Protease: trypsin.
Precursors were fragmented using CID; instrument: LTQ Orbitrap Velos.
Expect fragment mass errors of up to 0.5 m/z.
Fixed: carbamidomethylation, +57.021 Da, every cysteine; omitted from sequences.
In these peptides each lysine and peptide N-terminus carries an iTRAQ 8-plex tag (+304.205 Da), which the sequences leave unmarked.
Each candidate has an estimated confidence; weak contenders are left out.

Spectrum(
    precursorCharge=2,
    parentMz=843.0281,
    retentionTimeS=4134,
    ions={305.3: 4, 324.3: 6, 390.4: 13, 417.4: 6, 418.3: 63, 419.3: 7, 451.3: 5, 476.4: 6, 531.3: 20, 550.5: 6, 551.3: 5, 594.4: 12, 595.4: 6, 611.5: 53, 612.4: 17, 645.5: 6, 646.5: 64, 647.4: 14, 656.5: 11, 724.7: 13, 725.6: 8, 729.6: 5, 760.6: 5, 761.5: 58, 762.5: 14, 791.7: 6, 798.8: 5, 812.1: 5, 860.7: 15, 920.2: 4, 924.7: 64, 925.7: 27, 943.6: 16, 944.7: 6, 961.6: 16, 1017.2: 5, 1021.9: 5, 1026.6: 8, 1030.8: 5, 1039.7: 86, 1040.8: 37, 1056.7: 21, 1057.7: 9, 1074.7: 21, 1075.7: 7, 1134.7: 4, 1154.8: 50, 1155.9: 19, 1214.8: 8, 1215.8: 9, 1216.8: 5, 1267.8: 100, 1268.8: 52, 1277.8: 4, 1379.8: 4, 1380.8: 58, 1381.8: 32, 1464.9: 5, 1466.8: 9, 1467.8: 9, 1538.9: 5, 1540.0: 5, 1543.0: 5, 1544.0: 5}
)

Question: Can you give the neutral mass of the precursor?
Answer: (m/z − 1.00728) × 2 = 1684.042 Da.

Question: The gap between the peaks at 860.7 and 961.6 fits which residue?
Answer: gap=100.9; residue=threonine (T); residue mass=101.0

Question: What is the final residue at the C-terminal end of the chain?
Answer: It is arginine (R).

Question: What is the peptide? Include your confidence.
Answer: ILDDVTIPLLLR, probability 99%

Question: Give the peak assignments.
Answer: 390.4 is a1 | 418.3 is b1 | 419.3 is b1 isotope | 531.3 is b2 | 594.4 is y5-17 | 595.4 is y5-17 isotope | 611.5 is y5 | 612.4 is y5 isotope | 646.5 is b3 | 647.4 is b3 isotope | 724.7 is y6 | 725.6 is y6 isotope | 761.5 is b4 | 762.5 is b4 isotope | 860.7 is b5 | 924.7 is y8 | 925.7 is y8 isotope | 943.6 is b6-18 | 944.7 is b6-18 isotope | 961.6 is b6 | 1039.7 is y9 | 1040.8 is y9 isotope | 1056.7 is b7-18 | 1057.7 is b7-18 isotope | 1074.7 is b7 | 1075.7 is b7 isotope | 1154.8 is y10 | 1155.9 is y10 isotope | 1267.8 is y11 | 1268.8 is y11 isotope | 1379.8 is b10-18

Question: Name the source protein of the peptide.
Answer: ubiquitinyl hydrolase 1 (Usp35, F1M8S4, Rattus norvegicus), residues 813 to 824.

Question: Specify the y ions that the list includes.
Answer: y5, y6, y8, y9, y10 and y11.

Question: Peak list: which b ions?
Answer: b1, b2, b3, b4, b5, b6 and b7.

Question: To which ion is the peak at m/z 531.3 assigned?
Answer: What appears at m/z 531.3 is b2, namely the first 2 residues (IL), charge 1+.